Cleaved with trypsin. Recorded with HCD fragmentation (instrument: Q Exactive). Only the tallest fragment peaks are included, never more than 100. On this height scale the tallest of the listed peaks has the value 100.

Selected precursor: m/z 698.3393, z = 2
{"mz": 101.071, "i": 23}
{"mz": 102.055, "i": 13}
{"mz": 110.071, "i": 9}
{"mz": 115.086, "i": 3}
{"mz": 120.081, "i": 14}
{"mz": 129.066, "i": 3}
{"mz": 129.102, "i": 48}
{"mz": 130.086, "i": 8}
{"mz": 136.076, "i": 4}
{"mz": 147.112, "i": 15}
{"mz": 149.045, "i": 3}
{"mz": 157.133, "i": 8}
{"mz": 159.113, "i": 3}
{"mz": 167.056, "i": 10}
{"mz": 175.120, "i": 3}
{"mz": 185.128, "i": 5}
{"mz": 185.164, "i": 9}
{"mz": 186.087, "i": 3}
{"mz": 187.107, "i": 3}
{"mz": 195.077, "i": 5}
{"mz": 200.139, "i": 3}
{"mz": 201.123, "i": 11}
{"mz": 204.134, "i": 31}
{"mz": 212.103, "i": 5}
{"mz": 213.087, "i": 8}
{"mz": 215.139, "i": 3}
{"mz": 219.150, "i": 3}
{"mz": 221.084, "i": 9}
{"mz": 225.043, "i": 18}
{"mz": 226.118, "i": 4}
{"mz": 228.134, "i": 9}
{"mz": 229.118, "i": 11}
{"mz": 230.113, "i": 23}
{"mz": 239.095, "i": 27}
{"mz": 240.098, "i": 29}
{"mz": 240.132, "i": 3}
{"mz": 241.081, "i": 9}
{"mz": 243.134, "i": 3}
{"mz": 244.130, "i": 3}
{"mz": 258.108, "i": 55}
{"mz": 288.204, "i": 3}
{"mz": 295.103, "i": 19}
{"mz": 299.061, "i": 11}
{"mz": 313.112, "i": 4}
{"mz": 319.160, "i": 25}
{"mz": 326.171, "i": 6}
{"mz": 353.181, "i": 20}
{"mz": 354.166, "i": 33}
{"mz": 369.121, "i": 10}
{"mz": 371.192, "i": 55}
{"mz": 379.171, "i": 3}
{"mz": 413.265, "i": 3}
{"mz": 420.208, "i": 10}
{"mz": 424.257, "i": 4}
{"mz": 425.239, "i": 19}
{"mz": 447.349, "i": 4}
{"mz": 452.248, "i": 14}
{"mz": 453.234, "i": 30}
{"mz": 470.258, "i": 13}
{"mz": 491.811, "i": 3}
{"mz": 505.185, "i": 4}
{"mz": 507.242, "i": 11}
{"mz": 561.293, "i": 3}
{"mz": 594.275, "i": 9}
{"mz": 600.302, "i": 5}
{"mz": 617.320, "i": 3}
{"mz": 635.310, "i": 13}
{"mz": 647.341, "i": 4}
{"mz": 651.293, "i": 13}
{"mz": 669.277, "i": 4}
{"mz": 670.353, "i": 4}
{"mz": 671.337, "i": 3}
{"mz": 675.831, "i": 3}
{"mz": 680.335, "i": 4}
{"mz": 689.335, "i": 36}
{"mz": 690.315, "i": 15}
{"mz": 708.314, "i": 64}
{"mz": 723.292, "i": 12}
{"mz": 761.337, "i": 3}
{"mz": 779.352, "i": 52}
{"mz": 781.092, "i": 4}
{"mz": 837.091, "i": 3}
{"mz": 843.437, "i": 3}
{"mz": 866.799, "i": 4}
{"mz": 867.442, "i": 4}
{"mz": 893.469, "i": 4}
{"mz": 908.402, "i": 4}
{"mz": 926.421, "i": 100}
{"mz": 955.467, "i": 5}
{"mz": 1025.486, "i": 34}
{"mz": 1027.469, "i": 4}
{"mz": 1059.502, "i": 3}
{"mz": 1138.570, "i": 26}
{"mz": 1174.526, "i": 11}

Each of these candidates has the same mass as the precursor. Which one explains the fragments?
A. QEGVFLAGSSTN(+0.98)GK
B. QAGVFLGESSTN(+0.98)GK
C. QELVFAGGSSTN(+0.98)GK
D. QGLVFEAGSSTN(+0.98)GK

Candidate C, QELVFAGGSSTN(+0.98)GK. A count of matched b and y ions gives 9 for A, 6 for B, 15 for C and 8 for D.

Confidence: 0.99
Fragment annotation:
- a1, 101.07
- imm E, 102.06
- imm F, 120.08
- int AG, 129.07
- y1-H2O, 129.10
- y1-NH3, 130.09
- y1, 147.11
- int AGG, 186.09
- y2-NH3, 187.11
- y2, 204.13
- int EL-CO, 215.14
- a2, 230.11
- b2-H2O, 240.10
- b2-NH3, 241.08
- int EL, 243.13
- b2, 258.11
- y3, 319.16
- b3-H2O, 353.18
- b3-NH3, 354.17
- b3, 371.19
- y4, 420.21
- b4-H2O, 452.25
- b4-NH3, 453.23
- b4, 470.26
- y5, 507.24
- y6, 594.28
- b5-NH3, 600.30
- y7, 651.29
- b6-H2O, 670.35
- b6-NH3, 671.34
- precursor-H2O(2+), 689.34
- y8, 708.31
- y9-H2O, 761.34
- y9, 779.35
- y10-H2O, 908.40
- y10, 926.42
- y11, 1025.49
- b11-H2O, 1059.50
- y12, 1138.57
- b12-H2O, 1174.53